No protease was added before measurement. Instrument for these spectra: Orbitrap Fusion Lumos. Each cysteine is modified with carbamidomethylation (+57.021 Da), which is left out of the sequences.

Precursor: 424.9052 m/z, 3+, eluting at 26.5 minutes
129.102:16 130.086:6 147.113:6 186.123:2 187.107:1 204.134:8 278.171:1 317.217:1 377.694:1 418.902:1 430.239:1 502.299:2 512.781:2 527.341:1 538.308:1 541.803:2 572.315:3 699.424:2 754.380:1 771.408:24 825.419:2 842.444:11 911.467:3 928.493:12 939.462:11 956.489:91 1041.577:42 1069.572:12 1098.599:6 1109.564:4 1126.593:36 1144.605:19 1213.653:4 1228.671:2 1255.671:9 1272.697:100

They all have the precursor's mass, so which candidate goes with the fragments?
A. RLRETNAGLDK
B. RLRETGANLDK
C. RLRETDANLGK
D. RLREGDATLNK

Candidate C, RLRETDANLGK.

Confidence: 99%
Assignments: y1-H2O+ at 129.10; y1-NH3+ at 130.09; y1+ at 147.11; y2-H2O+ at 186.12; y2-NH3+ at 187.11; y2+ at 204.13; b4++ at 278.17; y3+ at 317.22; b6-NH3++ at 377.69; precursor-H2O+++ at 418.90; y5+ at 502.30; b4-NH3+ at 538.31; b6-NH3+ at 754.38; b6+ at 771.41; b7-NH3+ at 825.42; b7+ at 842.44; a8+ at 928.49; b8-NH3+ at 939.46; b8+ at 956.49; a9+ at 1041.58; b9+ at 1069.57; a10+ at 1098.60; b10-NH3+ at 1109.56; b10+ at 1126.59; precursor+ at 1272.70